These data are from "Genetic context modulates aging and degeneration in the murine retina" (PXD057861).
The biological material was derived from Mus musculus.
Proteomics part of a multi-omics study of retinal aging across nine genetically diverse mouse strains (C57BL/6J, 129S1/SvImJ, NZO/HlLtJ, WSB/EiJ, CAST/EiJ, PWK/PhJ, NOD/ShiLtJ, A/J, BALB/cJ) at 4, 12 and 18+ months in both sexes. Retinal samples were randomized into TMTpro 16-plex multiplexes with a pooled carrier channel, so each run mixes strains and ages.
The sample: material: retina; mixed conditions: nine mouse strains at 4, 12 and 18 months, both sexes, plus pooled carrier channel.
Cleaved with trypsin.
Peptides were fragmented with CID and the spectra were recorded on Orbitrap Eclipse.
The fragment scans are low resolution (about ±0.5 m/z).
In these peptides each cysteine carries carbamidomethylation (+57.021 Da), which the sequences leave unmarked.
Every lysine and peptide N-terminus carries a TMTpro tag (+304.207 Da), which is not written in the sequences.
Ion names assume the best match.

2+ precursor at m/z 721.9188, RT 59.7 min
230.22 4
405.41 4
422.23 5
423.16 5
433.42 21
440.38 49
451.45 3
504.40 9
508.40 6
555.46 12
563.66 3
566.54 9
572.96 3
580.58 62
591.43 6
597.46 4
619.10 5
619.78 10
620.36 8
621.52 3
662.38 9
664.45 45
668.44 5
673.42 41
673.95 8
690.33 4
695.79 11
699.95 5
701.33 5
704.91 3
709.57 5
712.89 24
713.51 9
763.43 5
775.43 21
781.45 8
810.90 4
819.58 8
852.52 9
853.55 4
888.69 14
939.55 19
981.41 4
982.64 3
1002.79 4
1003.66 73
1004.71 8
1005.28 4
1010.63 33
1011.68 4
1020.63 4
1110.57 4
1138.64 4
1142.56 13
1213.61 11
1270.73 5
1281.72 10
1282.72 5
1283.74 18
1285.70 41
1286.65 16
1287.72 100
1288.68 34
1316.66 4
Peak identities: 405.41 is a1 | 422.23 is y4-18 | 433.42 is b1 | 440.38 is y4 | 504.40 is b2 | 555.46 is y5 | 580.58 is b8(2+) | 591.43 is b3 | 662.38 is b4 | 664.45 is b10(2+) | 668.44 is y6 | 712.89 is p-18(2+) | 763.43 is y7-18 | 775.43 is b5 | 781.45 is y7 | 852.52 is y8 | 853.55 is y8 isotope | 888.69 is b6 | 939.55 is y9 | 1003.66 is b7 | 1004.71 is b7 isotope | 1010.63 is y10 | 1011.68 is y10 isotope | 1142.56 is b8-17
Rank 1: QASALIDRPAP (near certain)
PTMs: only the fixed ones | Error: +1.2 ppm | Backbone bonds with an ion: 9 of 10 | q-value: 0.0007 | Precursor neutral mass: 1441.823 Da | Specificity: one end was not made by the enzyme | Residues the ladder does not order: P9-A10